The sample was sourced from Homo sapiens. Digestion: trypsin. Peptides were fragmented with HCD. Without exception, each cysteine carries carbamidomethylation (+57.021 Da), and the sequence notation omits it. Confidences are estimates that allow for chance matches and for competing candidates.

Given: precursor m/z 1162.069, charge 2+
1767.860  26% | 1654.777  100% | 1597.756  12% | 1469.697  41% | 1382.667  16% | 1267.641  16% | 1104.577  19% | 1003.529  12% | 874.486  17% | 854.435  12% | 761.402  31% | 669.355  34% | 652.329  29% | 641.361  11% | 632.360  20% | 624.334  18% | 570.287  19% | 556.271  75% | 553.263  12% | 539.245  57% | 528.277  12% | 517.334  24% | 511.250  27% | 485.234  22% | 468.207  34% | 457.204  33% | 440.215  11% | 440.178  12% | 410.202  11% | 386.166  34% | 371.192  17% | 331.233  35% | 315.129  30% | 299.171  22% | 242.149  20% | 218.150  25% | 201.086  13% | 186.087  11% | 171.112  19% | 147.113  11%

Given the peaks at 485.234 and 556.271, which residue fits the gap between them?
The observed gap, 71.037, agrees with the residue mass of alanine (A), 71.037.

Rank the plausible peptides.
VAAENAIGQSDYTEIEDSVLAK
Probability: 0.99

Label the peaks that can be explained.
  147.113 y1+
  171.112 b2+
  186.087 int(NA)
  201.086 int(AE)
  218.150 y2+
  242.149 b3+
  299.171 int(NAI)
  315.129 int(AEN)
  331.233 y3+
  371.192 b4+
  386.166 int(AAEN)
  468.207 b5-NH3+
  485.234 b5+
  517.334 y5+
  528.277 a6+
  539.245 b6-NH3+
  556.271 b6+
  632.360 y6+
  641.361 a7+
  652.329 b7-NH3+
  669.355 b7+
  761.402 y7+
  854.435 b9+
  874.486 y8+
  1003.529 y9+
  1104.577 y10+
  1267.641 y11+
  1382.667 y12+
  1469.697 y13+
  1597.756 y14+
  1654.777 y15+
  1767.860 y16+

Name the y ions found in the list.
y1, y2, y3, y5, y6, y7, y8, y9, y10, y11, y12, y13, y14, y15 and y16.

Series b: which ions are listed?
b2, b3, b4, b5, b6, b7 and b9.